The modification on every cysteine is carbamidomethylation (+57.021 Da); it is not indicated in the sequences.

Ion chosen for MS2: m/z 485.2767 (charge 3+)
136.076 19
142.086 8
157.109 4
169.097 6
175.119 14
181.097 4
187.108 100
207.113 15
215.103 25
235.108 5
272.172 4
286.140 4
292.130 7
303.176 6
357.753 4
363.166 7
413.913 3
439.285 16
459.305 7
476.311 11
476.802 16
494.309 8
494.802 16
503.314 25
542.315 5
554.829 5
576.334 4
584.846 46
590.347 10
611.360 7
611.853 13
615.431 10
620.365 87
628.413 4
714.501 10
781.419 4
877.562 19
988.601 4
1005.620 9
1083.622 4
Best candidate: DVAYQYVK(me2)K(me2)GAR (strong)
Chemical formula: C67H108N18O18
Theoretical neutral mass: 1452.8089 Da
Precursor error: -0.4 ppm
Cleavages seen: 9 of 11
Species: Mus musculus
Observed mass: 1452.808 Da
Order not shown by the fragments: D1-V2, G10-A11
Peaks accounted for:
m/z 175.119: y_1
m/z 303.176: y_3
m/z 459.305: y_4
m/z 615.431: y_5
m/z 714.501: y_6
m/z 357.753: y_6(2+)
m/z 877.562: y_7
m/z 439.285: y_7(2+)
m/z 1005.620: y_8
m/z 503.314: y_8(2+)
m/z 584.846: y_9(2+)
m/z 620.365: y_10(2+)
m/z 413.913: y_10(3+)
m/z 215.103: b_2
m/z 286.140: b_3
m/z 157.109: y_1-18
m/z 988.601: y_8-17
m/z 494.802: y_8-17(2+)
m/z 611.853: y_10-17(2+)
m/z 187.108: a_2
m/z 207.113: int AY-28
m/z 235.108: int AY
m/z 292.130: int YQ
m/z 363.166: int AYQ
m/z 136.076: imm. Y

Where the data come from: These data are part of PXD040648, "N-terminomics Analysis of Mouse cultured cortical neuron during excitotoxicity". This one is from Mus musculus. RIPA lysates, acetone precipitation, reduction/alkylation, light/heavy formaldehyde dimethylation, 1:1 mixing, trypsin digestion, polyglycerol-aldehyde negative selection of N-terminal peptides (TAILS), SDB-RPS desalting, fractionation, LC-MS/MS on LTQ-Orbitrap. Recorded for this sample: strain: C57BL/6; material: primary cortical neurons (embryonic, 7 days in vitro); medium: neurobasal medium with B27; extract: N-terminal peptide enrichment (TAILS); fraction: fraction 2. Digested with trypsin. For these measurements the instrument was LTQ Orbitrap and fragmentation was done by HCD.